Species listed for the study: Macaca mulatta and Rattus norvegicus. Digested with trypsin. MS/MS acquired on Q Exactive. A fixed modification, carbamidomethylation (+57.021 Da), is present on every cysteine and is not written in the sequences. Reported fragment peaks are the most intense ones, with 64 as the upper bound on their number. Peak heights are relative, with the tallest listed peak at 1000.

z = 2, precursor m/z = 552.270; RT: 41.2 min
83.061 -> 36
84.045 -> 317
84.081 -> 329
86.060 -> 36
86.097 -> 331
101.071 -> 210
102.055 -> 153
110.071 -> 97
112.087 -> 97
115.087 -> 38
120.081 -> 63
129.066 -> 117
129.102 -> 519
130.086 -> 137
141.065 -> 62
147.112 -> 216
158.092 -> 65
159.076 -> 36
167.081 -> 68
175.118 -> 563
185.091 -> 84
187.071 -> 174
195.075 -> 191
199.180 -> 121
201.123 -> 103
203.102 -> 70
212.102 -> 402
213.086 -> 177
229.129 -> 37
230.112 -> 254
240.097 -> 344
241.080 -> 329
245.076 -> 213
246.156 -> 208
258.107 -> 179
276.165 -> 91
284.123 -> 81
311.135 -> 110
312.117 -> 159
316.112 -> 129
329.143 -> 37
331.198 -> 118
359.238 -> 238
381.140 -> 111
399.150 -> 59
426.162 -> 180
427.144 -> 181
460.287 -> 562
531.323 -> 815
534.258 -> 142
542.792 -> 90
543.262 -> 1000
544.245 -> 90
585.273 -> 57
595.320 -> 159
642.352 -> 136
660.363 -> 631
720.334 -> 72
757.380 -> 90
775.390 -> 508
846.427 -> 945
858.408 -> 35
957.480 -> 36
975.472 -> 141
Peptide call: QEADEATLAR [99%]
Calculated mass: 1102.5255 Da | Explained intensity: 70% | Measured neutral mass: 1102.525 Da | Stretches of unproven order: none
Marked peaks:
543.262  precursor-H2O^2
846.427  y8
531.323  y5
660.363  y6
175.118  y1
460.287  y4
775.390  y7
240.097  b2-H2O
86.097  imm. L/I
241.080  b2-NH3
84.045  imm. E-H2O
230.112  a2
359.238  y3
245.076  internal DE
101.071  a1
246.156  y2
427.144  b4-NH3
426.162  b4-H2O
258.107  b2
187.071  internal AD
312.117  b3-NH3
102.055  imm. E
975.472  y9
642.352  y6-H2O
316.112  internal EAD
311.135  b3-H2O
112.087  imm. R-NH3
757.380  y7-H2O
158.092  y1-NH3
229.129  y2-NH3
329.143  b3
159.076  internal AD-CO